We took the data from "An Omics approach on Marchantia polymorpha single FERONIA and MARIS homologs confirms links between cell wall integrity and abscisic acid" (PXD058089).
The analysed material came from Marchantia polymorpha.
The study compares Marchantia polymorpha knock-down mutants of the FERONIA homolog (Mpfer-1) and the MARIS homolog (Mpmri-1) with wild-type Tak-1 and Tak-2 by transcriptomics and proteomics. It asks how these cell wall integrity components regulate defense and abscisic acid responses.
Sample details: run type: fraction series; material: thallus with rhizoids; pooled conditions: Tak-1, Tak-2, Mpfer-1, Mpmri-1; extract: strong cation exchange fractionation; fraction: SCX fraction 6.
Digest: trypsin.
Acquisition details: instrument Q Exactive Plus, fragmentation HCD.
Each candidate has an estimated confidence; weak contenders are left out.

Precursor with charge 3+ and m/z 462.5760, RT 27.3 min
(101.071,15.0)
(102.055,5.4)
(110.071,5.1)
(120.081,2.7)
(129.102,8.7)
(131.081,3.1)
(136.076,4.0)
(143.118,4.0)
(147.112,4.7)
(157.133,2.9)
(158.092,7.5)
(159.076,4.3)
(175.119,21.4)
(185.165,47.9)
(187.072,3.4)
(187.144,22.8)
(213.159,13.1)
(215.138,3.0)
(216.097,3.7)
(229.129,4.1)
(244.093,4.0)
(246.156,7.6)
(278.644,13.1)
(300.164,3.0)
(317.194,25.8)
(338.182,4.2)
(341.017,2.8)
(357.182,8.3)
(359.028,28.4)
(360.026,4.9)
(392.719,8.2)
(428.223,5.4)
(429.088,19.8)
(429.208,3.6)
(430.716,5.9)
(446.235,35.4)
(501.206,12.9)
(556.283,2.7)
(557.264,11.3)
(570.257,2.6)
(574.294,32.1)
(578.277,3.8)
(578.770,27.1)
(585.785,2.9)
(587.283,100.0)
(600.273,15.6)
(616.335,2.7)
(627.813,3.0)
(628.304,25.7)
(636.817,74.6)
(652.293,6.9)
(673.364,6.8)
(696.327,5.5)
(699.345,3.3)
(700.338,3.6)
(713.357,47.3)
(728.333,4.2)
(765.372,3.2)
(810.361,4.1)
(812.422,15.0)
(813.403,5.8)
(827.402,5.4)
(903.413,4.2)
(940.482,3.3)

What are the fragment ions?
y1 +R = 175.119; y2 +A = 246.156; y3 +A = 317.194; y4 +E = 446.235; y5 +Q = 574.294; y6 +V = 673.364; y8 +DD = 903.413; y10^2 +NR = 587.283; y11^2 +V = 636.817; b2 +IV = 213.159; b6 = 713.357; b6^2 = 357.182; b7 +V = 812.422; b8 +Q = 940.482; y1-NH3 = 158.092; y2-NH3 = 229.129; y3-NH3 = 300.164; y4-H2O = 428.223; y4-NH3 = 429.208; y5-H2O = 556.283; y5-NH3 = 557.264; y5-H2O^2 = 278.644; y10-H2O^2 = 578.277; y10-NH3^2 = 578.770; y11-H2O^2 = 627.813; y11-NH3^2 = 628.304; b6-NH3 = 696.327; a2 = 185.165; int NRDD = 501.206; Q immonium = 101.071; E immonium = 102.055

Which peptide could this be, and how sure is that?
IVNRDDVQEAAR
Assignment confidence: 99%

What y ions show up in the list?
y1, y2, y3, y4, y5, y6, y8, y10 and y11.